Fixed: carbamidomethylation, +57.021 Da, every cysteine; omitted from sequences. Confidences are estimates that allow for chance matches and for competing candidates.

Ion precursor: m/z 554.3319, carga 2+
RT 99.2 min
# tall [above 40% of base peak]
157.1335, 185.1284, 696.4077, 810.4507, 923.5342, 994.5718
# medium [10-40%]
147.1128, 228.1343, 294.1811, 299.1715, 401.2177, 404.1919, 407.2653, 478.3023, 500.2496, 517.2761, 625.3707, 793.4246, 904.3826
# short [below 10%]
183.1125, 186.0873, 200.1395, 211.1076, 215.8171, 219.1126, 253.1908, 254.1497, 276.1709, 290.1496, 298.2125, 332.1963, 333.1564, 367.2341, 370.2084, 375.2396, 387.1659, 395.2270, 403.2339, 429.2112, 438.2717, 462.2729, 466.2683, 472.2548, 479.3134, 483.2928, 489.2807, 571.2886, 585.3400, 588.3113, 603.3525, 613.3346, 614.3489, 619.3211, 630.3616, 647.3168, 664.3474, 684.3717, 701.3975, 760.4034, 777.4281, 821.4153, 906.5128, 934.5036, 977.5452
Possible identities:
1. LALNAFALFK (99%)
PTMs: none
Error: +0.4 ppm
Bonds covered: 9 of 9
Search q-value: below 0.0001
Stretches of unproven order: none
Interpreted peaks: 810.4507 = y7 | 185.1284 = b2 | 923.5342 = y8 | 157.1335 = a2 | 696.4077 = y6 | 994.5718 = y9 | 625.3707 = y5 | 294.1811 = y2 | 478.3023 = y4 | 407.2653 = y3 | 228.1343 = internal LN | 404.1919 = internal NAFA | 299.1715 = internal ALN | 793.4246 = y7-NH3 | 147.1128 = y1 | 333.1564 = internal NAF | 370.2084 = internal ALNA | 290.1496 = internal AFA | 298.2125 = b3 | 613.3346 = b6-NH3 | 906.5128 = y8-NH3 | 332.1963 = internal FAL | 630.3616 = b6 | 489.2807 = y9-NH3²⁺ | 403.2339 = internal AFAL | 977.5452 = y9-NH3 | 684.3717 = b7-NH3 | 200.1395 = internal LN-CO | 219.1126 = internal AF | 462.2729 = y8²⁺ | 395.2270 = b4-NH3 | 186.0873 = internal NA | 276.1709 = y2-H2O | 701.3975 = b7 | 483.2928 = b5 | 466.2683 = b5-NH3

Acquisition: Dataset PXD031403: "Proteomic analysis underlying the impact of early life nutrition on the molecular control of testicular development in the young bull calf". Source organism: Bos taurus. Experimental condition: material: testes parenchyma. The peptides result from digestion with trypsin. Precursors were fragmented using HCD; instrument: Q Exactive.